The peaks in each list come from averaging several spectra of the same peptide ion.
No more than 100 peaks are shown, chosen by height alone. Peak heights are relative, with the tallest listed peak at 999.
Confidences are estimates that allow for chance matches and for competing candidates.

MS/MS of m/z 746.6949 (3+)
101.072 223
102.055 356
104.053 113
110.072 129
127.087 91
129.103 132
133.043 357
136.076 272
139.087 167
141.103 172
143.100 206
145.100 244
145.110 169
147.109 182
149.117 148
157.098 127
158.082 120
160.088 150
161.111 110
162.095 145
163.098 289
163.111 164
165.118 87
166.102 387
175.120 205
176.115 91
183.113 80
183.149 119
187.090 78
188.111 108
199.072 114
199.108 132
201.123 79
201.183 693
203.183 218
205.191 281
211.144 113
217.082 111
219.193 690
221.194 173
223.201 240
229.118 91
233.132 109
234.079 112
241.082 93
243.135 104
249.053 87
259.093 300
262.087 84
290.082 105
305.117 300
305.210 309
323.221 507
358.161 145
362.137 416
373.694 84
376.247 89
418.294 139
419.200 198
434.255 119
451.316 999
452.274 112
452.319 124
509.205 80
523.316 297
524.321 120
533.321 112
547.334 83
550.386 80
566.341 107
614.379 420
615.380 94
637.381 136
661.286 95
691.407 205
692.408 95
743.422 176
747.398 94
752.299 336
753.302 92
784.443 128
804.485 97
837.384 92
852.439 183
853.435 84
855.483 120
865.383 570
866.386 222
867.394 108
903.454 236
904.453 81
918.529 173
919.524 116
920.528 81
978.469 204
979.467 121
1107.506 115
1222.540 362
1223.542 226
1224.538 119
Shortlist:
  (itraq8)-C(pyrocam)GSC(cam)IIEDLC(cam)EYK(itraq8) [99%]
Calculated mass: 2237.0628 Da
Intensity explained: 33%
Cleavages seen: 9 of 12
Source protein: Endonuclease III (nth, P0AB83)
Residues: 194-206
Protein's organism: Escherichia coli
Residues the ladder does not order: C1-C4
Interpreted peaks: y1 at 451.32; y2 at 614.38; y3 at 743.42; y4 at 903.45; b4 at 752.30; b5 at 865.38; b6 at 978.47; b7 at 1107.51; b8 at 1222.54; a5 at 837.38; internal IED at 358.16; immonium E at 102.06; immonium C(cam) at 133.04; immonium Y at 136.08; whole tag at 305.21; y1 13C at 452.32; y2 13C at 615.38; b4 13C at 753.30; b5 13C at 866.39; b5 13C2 at 867.39; y4 13C at 904.45; b6 13C at 979.47; b8 13C at 1223.54; b8 13C2 at 1224.54

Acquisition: Species: Escherichia coli. Fragmented using HCD.